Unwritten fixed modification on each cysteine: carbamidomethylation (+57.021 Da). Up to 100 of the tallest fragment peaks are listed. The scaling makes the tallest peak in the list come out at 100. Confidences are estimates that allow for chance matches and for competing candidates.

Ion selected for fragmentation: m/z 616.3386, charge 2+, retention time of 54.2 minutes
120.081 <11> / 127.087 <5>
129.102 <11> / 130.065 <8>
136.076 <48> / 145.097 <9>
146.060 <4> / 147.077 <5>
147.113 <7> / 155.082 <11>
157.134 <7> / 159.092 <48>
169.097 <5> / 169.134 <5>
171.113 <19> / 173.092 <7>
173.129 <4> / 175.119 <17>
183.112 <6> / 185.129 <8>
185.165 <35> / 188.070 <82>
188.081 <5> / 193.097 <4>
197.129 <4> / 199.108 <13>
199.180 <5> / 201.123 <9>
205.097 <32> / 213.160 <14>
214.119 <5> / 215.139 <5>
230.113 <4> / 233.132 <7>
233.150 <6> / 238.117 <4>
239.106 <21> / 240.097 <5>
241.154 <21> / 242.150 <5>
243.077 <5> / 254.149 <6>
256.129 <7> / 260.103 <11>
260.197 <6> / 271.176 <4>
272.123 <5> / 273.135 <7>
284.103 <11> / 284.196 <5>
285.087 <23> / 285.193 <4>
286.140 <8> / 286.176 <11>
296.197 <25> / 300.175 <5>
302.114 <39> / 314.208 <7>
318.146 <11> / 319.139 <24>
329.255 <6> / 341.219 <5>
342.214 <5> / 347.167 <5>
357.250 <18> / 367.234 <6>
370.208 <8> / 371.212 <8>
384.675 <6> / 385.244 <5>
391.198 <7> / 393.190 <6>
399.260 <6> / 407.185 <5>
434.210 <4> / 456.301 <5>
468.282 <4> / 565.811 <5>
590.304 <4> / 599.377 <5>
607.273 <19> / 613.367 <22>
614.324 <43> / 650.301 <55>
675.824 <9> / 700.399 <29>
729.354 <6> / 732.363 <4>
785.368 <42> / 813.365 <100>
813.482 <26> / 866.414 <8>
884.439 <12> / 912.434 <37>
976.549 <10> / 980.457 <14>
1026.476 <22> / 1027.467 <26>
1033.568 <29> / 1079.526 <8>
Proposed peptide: TPGYLSPEVLR
Posterior probability: 95%
Close rivals: none in contention
Mods: none; Chemical formula: C56H90N14O17; Theoretical neutral mass: 1230.6608 Da; Intensity explained: 17%; Cleavages seen: 7 of 10; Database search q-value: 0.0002; Termini: one end was not made by the enzyme
Annotated peaks:
Imm-Y	136.076
y6	700.399
y9	1033.568
y7	813.482
y5	613.367
a2	171.113
y1	175.119
b2	199.108
y8	976.549
b3	256.129
y10^2	565.811
b3-H2O	238.117
y2-NH3	271.176

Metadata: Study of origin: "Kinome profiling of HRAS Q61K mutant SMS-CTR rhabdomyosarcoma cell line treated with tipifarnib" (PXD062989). Organism of origin: Homo sapiens. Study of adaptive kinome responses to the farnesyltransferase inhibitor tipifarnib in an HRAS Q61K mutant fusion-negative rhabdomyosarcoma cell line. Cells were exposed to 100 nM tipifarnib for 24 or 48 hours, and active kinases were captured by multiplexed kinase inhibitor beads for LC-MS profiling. The sample: strain: SMS-CTR; material: rhabdomyosarcoma cell line; genotype: HRAS Q61K mutant; extract: multiplexed kinase inhibitor bead enrichment. The proteins were cleaved with trypsin. For these measurements the instrument was Q Exactive HF and fragmentation was done by HCD.